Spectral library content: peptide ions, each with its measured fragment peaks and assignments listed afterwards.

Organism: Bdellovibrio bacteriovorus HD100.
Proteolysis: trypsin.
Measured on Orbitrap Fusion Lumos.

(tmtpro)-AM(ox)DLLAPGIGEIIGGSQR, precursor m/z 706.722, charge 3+
120.080:18 | 155.081:24 int. PG | 211.144:5 | 226.118:9 int. APG | 226.813:47 | 226.830:54 | 233.179:5 | 240.170:8 |
262.147:4 | 268.165:13 int. PGI | 305.215:7 tag ion | 319.660:15 | 325.186:19 int. PGIG | 353.725:6 | 362.205:12 | 376.202:18 |
376.251:13 b1 | 388.288:5 | 389.740:5 | 426.234:5 | 432.745:8 | 447.229:8 y4 | 451.318:21 | 452.283:8 |
454.230:21 int. PGIGE | 487.223:5 y5-17 | 504.251:49 y5 | 508.340:24 | 523.287:6 b2 | 539.317:7 | 553.331:7 | 567.311:6 int. PGIGEI |
574.316:17 b3-64 | 592.324:42 y12^2 | 605.401:6 | 609.387:14 | 617.335:38 y6 | 624.368:26 | 637.310:8 | 638.312:100 b3 |
687.399:13 b4-64 | 723.428:13 | 730.422:28 y7 | 745.498:6 | 751.396:86 b4 | 800.482:22 b5-64 | 820.483:7 | 824.488:5 |
836.489:6 a5 | 859.462:10 y8 | 864.481:51 b5 | 871.520:21 b6-64 | 916.483:85 y9 | 935.516:64 b6 | 939.509:29 | 940.511:40 |
984.553:4 | 1018.427:4 | 1029.568:9 y10 | 1086.581:36 y11 | 1166.627:5 | 1183.641:89 y12 | 1254.678:11 y13 | 1367.778:5
Assignment confidence: 99%

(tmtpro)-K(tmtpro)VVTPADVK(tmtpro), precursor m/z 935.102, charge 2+
226.813:9 | 226.829:13 | 230.170:21 | 232.177:3 | 233.180:11 | 305.214:13 tag ion | 388.287:10 | 451.280:3 |
451.319:51 y1 | 518.852:6 b4^2 | 550.387:73 y2 | 582.400:3 | 660.412:15 b7^2 | 665.414:16 y3 | 709.522:9 a1 | 709.946:5 b8^2 |
736.448:3 y4 | 737.516:65 b1 | 737.599:3 | 774.514:3 | 780.533:3 | 783.000:5 | 808.589:8 a2 | 820.518:5 |
833.503:85 y5 | 835.588:3 | 836.583:50 b2 | 875.566:7 | 879.574:4 | 881.580:4 | 890.524:3 | 907.654:6 a3 |
913.091:8 | 926.095:17 precursor-18^2 | 992.681:9 | 1008.701:4 a4 | 1015.612:3 y7-18 | 1018.686:3 b4-18 | 1033.620:21 y7 | 1035.695:4 |
1036.699:69 b4 | 1132.685:21 y8 | 1158.686:5 | 1162.691:5 | 1164.701:4 | 1204.789:10 b6 | 1319.815:72 b7 | 1418.881:20 b8 |
1436.885:3 | 1546.935:5 | 1554.954:4 | 1558.960:4 | 1564.981:9 | 1637.023:8 | 1640.031:16 | 1670.051:3 |
1690.052:5 | 1691.038:6 | 1694.049:4 | 1696.057:6 | 1707.076:5 | 1708.062:100 | 1712.072:67 | 1714.080:84
Assignment confidence: 99%

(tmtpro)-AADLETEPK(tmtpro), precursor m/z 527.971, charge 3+
203.102:4 int. ET-28 | 213.087:8 int. ET-18 | 226.817:7 | 226.833:2 | 230.170:6 | 231.097:4 int. ET | 233.180:6 | 274.189:2 |
274.690:39 y2^2 | 305.214:13 tag ion | 315.200:2 | 323.223:1 | 326.170:3 | 327.129:2 | 338.204:2 | 350.203:1 |
376.251:13 b1 | 387.236:1 | 388.287:7 | 418.298:6 | 444.243:3 | 447.288:9 b2 | 450.316:2 | 451.319:47 y1 |
453.248:3 | 463.298:2 | 491.294:4 | 494.767:2 | 538.353:5 | 547.370:4 | 548.372:100 y2 | 561.311:5 |
562.315:96 b3 | 565.363:9 | 637.420:5 | 646.888:1 | 647.407:4 a4 | 659.403:4 y3-18 | 674.401:2 | 675.399:55 b4 |
677.415:2 y3 | 745.670:1 | 750.504:1 | 751.442:3 | 776.449:4 a5 | 778.463:3 y4 | 804.441:29 b5 | 887.478:14 b6-18 |
893.583:13 | 894.496:15 | 896.504:5 | 897.588:9 | 898.508:10 | 899.599:5 | 900.514:7 | 905.486:4 b6 |
1006.539:1 a7 | 1016.520:2 b7-18 | 1034.535:2 b7
Assignment confidence: 99%